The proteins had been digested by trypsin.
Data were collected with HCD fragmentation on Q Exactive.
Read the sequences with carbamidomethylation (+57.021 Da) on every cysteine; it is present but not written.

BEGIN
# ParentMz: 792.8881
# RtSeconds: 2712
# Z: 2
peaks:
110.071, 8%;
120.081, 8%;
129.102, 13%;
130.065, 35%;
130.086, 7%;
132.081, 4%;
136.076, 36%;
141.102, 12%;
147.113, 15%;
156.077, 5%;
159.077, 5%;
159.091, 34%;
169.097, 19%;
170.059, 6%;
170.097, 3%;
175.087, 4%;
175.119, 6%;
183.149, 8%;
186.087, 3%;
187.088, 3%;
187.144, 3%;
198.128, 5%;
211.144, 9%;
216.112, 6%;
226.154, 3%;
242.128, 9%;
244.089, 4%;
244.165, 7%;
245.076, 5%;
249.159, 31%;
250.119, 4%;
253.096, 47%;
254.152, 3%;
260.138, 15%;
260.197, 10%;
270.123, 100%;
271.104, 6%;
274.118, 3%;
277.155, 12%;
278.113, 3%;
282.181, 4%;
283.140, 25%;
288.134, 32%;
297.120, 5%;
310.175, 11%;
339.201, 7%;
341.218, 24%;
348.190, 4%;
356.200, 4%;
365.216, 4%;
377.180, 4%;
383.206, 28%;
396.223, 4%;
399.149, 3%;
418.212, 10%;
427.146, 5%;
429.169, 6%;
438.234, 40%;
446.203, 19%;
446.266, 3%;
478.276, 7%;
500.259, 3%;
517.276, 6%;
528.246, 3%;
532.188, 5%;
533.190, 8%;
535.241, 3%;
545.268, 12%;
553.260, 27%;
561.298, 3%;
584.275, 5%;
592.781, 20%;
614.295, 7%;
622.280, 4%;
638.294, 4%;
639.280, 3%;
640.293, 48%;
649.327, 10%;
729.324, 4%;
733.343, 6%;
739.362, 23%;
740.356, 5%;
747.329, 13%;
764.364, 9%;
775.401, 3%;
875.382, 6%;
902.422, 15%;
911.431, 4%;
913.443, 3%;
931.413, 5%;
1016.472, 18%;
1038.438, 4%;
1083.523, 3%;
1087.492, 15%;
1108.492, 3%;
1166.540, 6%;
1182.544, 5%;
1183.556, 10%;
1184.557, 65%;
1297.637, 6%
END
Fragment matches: 270.12 b2-H2O; 1184.56 y11; 640.29 y6; 438.23 y4; 136.08 imm. Y; 159.09 imm. W; 288.13 b2; 383.21 b3-H2O; 553.26 y5; 283.14 int(PAN); 739.36 y7; 592.78 y11++; 446.20 int(PANY); 169.10 int(PA); 1016.47 y9; 902.42 y8; 260.14 a2; 147.11 y1; 1087.49 y10; 129.10 y1-H2O; 141.10 int(PA-CO); 545.27 int(PANYV); 310.18 y2; 649.33 y12++; 211.14 int(LP); 183.15 int(LP-CO); 130.09 y1-NH3; 1166.54 y11-H2O; 1297.64 y12; 584.28 y11-NH3++; 250.12 int(NY-CO); 622.28 y6-H2O; 377.18 int(NYV); 396.22 int(LPAN); 282.18 int(LPA); 278.11 int(NY); 186.09 int(AN)
Possible peptides:
* WTLPANYVSN[+0.9840]GAYK	very strong
Chemical formula: C74H105N17O22
Calculated mass: 1583.7620 Da
Intensity explained: 61%
Cleavages seen: 11 of 13
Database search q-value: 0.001
Order taken from the database: W1-T2, G11-A12